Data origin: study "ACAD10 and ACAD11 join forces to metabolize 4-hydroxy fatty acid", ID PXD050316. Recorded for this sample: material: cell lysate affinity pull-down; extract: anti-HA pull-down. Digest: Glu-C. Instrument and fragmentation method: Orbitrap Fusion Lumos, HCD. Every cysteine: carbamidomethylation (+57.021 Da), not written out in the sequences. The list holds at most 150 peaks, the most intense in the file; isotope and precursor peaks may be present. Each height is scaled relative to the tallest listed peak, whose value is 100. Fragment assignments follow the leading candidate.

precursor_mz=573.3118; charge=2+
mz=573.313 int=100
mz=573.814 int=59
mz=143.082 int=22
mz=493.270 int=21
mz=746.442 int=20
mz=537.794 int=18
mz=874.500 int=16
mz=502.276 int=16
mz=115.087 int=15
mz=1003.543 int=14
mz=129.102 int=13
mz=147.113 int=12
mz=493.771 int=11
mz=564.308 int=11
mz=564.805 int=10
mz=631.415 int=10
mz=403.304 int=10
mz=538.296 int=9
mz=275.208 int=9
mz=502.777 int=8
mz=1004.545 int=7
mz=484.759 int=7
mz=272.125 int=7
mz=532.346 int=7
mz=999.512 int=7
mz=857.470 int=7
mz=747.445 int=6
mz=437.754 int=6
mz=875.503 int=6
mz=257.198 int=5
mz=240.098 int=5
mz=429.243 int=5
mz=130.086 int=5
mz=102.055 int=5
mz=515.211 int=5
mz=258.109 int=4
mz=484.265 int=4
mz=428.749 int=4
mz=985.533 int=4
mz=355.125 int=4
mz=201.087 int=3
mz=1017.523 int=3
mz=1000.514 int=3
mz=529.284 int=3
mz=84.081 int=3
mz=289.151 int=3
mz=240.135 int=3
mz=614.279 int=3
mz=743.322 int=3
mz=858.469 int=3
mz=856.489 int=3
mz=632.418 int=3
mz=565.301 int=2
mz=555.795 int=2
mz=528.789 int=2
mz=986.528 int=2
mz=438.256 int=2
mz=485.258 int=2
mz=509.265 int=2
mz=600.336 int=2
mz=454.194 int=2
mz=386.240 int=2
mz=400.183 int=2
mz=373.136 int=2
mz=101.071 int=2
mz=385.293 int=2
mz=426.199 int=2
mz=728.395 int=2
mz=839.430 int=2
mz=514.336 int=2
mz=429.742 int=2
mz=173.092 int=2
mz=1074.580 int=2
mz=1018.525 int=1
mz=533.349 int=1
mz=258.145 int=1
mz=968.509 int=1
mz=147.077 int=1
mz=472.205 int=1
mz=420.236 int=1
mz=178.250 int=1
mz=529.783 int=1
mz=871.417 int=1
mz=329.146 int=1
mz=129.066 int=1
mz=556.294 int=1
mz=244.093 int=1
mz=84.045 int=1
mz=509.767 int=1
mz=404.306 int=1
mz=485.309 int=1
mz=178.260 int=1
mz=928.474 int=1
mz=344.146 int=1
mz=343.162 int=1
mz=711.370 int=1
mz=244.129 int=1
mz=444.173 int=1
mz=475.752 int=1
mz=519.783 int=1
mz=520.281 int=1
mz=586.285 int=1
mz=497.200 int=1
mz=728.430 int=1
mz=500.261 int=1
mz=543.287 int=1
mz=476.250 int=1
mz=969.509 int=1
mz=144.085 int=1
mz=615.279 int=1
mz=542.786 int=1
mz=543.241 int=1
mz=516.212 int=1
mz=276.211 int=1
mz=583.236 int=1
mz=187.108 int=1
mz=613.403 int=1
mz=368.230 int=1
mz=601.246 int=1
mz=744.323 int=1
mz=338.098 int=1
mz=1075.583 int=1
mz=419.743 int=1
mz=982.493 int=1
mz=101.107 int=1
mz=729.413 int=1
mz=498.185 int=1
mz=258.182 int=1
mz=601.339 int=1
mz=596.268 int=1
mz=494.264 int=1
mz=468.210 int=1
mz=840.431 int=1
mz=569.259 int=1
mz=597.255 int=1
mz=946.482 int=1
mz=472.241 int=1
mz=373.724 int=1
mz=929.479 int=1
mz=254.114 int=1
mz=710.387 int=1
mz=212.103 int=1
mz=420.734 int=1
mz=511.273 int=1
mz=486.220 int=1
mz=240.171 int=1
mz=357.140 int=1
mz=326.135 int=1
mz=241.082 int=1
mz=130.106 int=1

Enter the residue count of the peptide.
Residues: 10.

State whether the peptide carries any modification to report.
Modifications to report: none.

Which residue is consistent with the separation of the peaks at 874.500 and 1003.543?
Measured gap 129.043 versus residue mass 129.043: a match to glutamate (E).

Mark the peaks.
y1 +K (147.11); y2 +K (275.21); y3 +K (403.30); y4 +E (532.35); y5 +V (631.42); y6 +D (746.44); y6^2 (373.72); y7 +Q (874.50); y7^2 (437.75); y8 +E (1003.54); y8^2 (502.28); y9 +A (1074.58); y9^2 (537.79); b2 +AA (143.08); b3 +E (272.13); b4 +Q (400.18); b5 +D (515.21); b6 +V (614.28); b7 +E (743.32); b8 +K (871.42); b9 +K (999.51); b9^2 (500.26); y1-H2O (129.10); y1-NH3 (130.09); y2-H2O (257.20); y2-NH3 (258.18); y3-H2O (385.29); y4-H2O (514.34); y5-H2O (613.40); y6-H2O (728.43); y6-NH3 (729.41); y7-H2O (856.49); y7-NH3 (857.47); y7-H2O^2 (428.75); y7-NH3^2 (429.24); y8-H2O (985.53); y8-H2O^2 (493.27); y9-H2O^2 (528.79); y9-NH3^2 (529.28); b3-H2O (254.11); b5-H2O (497.20); b5-NH3 (498.19); b6-H2O (596.27); b6-NH3 (597.26); b9-NH3 (982.49); a2 (115.09); a3 (244.13); a6 (586.29); parent-H2O^2 (564.31); parent^2 (573.31); internal-AE-CO (173.09); internal-AE (201.09); internal-EQ-H2O (240.10); internal-EK-H2O (240.14); internal-QD (244.09); internal-EQ (258.11); internal-EK (258.15); internal-DVE-H2O (326.14); internal-AEQ (329.15); internal-QDV (343.16); internal-DVE (344.15); internal-EQD-H2O (355.13); internal-EKK-H2O (368.23); internal-EQD (373.14); internal-EKK (386.24); internal-AEQD (444.17); internal-EQDV (472.21); internal-DVEK (472.24); internal-VEKK (485.31); imm E-H2O (84.05); imm K-NH3 (84.08); imm Q (101.07); imm K (101.11); imm E (102.06); y1-H2O isotope (130.11); b2 isotope (144.09); y2 isotope (276.21); y3 isotope (404.31); y7-NH3^2 isotope (429.74); y7^2 isotope (438.26); y8-H2O^2 isotope (493.77); y8^2 isotope (502.78); b5 isotope (516.21); y9-NH3^2 isotope (529.78); y4 isotope (533.35); y9^2 isotope (538.30); parent-H2O^2 isotope (564.81); parent^2 isotope (573.81); b6 isotope (615.28); y5 isotope (632.42); b7 isotope (744.32); y6 isotope (747.45); y7-NH3 isotope (858.47); y7 isotope (875.50); b9 isotope (1000.51); y8 isotope (1004.55); y9 isotope (1075.58)

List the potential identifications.
AAEQDVEKKK (very strong, 99%)

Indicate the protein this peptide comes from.
Large ribosomal subunit protein eL13 (RPL13, P26373), residues 202 to 211.